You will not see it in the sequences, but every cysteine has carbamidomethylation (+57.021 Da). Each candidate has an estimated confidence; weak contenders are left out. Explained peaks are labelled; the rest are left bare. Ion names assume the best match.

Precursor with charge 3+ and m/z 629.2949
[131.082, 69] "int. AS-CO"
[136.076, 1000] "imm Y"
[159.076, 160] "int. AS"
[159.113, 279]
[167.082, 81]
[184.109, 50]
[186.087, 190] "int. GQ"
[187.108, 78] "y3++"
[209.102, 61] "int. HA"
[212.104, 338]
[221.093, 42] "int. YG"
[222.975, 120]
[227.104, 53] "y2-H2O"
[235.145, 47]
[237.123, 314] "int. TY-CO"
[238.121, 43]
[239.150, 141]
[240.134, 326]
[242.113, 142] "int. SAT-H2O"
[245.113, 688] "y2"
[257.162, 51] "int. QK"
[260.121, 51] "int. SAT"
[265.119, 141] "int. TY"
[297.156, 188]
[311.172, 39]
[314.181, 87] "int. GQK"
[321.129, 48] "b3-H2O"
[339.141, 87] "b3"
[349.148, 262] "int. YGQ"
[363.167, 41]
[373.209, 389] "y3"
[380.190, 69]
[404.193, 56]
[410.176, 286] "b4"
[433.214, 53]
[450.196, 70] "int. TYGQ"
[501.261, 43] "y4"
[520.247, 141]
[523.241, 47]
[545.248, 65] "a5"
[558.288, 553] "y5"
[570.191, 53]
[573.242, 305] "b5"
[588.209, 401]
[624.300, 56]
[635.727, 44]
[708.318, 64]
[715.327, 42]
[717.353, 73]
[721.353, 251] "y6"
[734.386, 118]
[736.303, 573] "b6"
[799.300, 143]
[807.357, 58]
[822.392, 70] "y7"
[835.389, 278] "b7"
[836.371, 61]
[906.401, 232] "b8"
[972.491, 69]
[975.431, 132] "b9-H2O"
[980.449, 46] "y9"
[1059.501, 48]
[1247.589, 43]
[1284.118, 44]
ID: SNHAYYVASATYGQKPE
ID confidence: secure
Molecular formula: C84H120N22O28
Calculated monoisotopic mass: 1884.8642 Da
Precursor mass error: -0.7 ppm
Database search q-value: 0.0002
Measured neutral mass: 1884.863 Da

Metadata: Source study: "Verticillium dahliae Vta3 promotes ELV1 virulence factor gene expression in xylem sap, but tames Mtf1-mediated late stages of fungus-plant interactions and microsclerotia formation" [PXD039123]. Sample source (organism): Verticillium dahliae JR2. The protease here was trypsin. Mass spectrometer: Q Exactive HF. The peak lists were processed by MaxQuant, which moves fragments of known charge to their 1+ m/z.